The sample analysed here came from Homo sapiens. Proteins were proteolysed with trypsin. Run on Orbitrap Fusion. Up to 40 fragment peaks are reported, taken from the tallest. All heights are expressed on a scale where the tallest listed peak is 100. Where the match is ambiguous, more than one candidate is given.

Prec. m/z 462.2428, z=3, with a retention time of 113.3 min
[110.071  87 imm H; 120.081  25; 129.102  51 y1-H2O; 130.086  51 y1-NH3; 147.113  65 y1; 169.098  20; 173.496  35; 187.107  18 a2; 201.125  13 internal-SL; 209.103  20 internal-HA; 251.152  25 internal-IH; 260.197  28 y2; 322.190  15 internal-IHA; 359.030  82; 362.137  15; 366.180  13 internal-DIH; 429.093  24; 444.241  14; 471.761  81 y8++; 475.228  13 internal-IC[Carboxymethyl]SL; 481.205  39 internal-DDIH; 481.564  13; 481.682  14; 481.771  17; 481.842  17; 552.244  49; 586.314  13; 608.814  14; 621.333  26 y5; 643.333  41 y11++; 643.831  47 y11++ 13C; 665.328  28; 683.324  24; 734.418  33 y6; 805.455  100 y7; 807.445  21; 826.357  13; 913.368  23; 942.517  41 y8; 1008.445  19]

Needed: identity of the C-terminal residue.
Lysine, i.e. K.

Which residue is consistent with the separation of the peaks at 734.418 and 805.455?
The gap comes to 71.037. The residue that fits is alanine (A), residue mass 71.037.

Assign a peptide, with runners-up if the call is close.
VDDIHAIC[Carboxymethyl]SLLK (99%)